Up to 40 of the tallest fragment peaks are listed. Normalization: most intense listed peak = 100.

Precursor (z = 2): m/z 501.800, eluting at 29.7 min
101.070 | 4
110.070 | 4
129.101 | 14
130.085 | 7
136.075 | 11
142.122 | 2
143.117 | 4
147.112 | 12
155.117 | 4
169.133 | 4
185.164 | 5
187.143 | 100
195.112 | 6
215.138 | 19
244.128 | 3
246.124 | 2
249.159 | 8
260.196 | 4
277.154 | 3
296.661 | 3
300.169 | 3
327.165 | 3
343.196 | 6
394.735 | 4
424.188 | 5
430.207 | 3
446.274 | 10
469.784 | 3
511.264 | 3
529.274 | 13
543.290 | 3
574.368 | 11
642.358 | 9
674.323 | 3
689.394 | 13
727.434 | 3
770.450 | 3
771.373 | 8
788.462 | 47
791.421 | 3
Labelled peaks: {"a2": 187.143, "y6": 788.462, "b2": 215.138, "y1-H2O": 129.101, "y5": 689.394, "internal-VDKW": 529.274, "y1": 147.112, "y4": 574.368, "y3": 446.274, "y1-NH3": 130.085, "internal-VDK": 343.196, "y6^2": 394.735, "y2": 260.196, "internal-DKWL": 543.290, "internal-DK": 244.128, "internal-DKW": 430.207, "internal-WL": 300.169, "y6-H2O": 770.450}
Sequence: TIVDKWLK
Confidence: 0.99
Modified residues: none | Calculated monoisotopic mass: 1001.5910 Da | Bond coverage: 6 of 7 | Protein match: Two component transcriptional regulator, LytTR family (Fjoh_4134, A5FCC1) | Protein positions: 236-243 | Precursor neutral mass: 1001.585 Da | Order not fixed by the main ion series: T1-I2

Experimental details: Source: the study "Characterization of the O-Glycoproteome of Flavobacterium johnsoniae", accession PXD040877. The sample was obtained from Flavobacterium johnsoniae UW101. Recorded for this sample: strain: UW101; material: soluble fraction; extract: SDS-PAGE gel bands, trypsin digest. The proteins underwent trypsin digestion. Mass spectrometer: Orbitrap Fusion Lumos.